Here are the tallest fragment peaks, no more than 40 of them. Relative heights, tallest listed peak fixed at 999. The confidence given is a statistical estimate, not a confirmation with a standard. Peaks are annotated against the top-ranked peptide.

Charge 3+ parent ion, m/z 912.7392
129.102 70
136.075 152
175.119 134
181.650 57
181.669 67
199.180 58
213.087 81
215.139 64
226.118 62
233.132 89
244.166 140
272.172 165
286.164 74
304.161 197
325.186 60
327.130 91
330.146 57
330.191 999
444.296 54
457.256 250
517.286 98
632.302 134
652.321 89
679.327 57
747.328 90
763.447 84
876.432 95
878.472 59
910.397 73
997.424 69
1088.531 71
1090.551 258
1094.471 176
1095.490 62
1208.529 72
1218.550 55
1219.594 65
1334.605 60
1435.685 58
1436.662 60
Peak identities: y1 +R = 175.12, y2 +E = 304.16, y6 = 632.30, y7 +D = 747.33, y8 +Y = 910.40, y9 +S = 997.42, y10 +P = 1094.47, y11 +N = 1208.53, a2 = 215.14, internal PDN = 327.13, imm. Y = 136.08
Candidates, best first:
1. IEC(cam)YPAAHGFAVPDNPSYDAAADER (probable, 90%)
Calculated monoisotopic mass: 2735.1922 Da
Precursor mass error: +1.3 ppm
Share of listed intensity explained: 27%
Backbone bonds with an ion: 8 of 24
From protein: Probable alanine rich hydrolase (Rv2765, I6XF92)
Observed mass: 2735.196 Da
Order taken from the database: I1-D14, A20-D23

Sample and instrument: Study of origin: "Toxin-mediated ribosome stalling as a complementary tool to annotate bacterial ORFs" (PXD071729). The biological source of the sample is Mycobacterium tuberculosis H37Rv. The enzyme used for digestion was trypsin. Instrument for these spectra: Orbitrap Eclipse.